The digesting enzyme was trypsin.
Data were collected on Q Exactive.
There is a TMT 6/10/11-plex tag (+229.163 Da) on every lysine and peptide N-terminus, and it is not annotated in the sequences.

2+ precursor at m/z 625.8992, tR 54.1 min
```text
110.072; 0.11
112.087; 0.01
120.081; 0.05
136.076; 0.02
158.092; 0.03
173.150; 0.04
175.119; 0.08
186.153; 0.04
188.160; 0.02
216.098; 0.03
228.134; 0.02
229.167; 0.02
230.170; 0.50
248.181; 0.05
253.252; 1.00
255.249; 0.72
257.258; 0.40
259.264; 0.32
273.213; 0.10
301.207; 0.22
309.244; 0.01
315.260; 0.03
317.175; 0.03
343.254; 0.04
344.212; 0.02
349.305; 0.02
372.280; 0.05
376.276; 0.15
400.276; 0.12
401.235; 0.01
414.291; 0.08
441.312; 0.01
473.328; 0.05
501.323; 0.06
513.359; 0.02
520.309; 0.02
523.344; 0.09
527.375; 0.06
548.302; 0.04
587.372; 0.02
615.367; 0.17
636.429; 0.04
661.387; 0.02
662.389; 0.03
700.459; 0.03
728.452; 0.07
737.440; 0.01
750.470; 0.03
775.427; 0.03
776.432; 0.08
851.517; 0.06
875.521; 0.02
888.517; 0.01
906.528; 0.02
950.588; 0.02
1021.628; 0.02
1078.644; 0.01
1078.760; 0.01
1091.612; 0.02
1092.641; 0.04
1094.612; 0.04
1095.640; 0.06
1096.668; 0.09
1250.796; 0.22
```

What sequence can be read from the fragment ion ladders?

The neutral mass of the precursor (m/z 625.8992, 2+) is 1249.784 Da.

y ladder, starting at 19.018 for water plus a proton, read from the C-terminus:
y1 376.276: +357.258 = K(+229.16)
y2 523.344: +147.068 = F
y3 636.429: +113.085 = L/I
y4 750.470: +114.041 = N
y5 851.517: +101.047 = T
y6 950.588: +99.071 = V
MH+ exceeds the last y ion by 300.20, corresponding to A with the terminal +229.16

b ions read from the N-terminal end; the starting point is a proton (1.007):
b1 301.207: +300.200 = A with the terminal +229.16
b2 400.276: +99.069 = V
b3 501.323: +101.047 = T
b4 615.367: +114.044 = N
b5 728.452: +113.085 = L/I
b6 875.521: +147.069 = F
Difference between MH+ less water and the last b ion: 357.26 = K(+229.16)

It matches AVTNLFK, which is 1249.780 Da by calculation. These steps cannot tell L from I.

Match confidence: near certain
Annotation:
y1	376.28
y2	523.34
y3	636.43
y4	750.47
y5	851.52
y6	950.59
b1	301.21
b2	400.28
b3	501.32
b4	615.37
b5	728.45
b6	875.52
a1	273.21
a2	372.28
a3	473.33
a4	587.37
a5	700.46
p	1250.80
Imm-F	120.08
cleaved tag	230.17
Probably co-isolated: NGFINLVSR [z=2] - y1 175.12, b2 401.24, b3 548.30, b4 661.39, b5 775.43, b6 888.52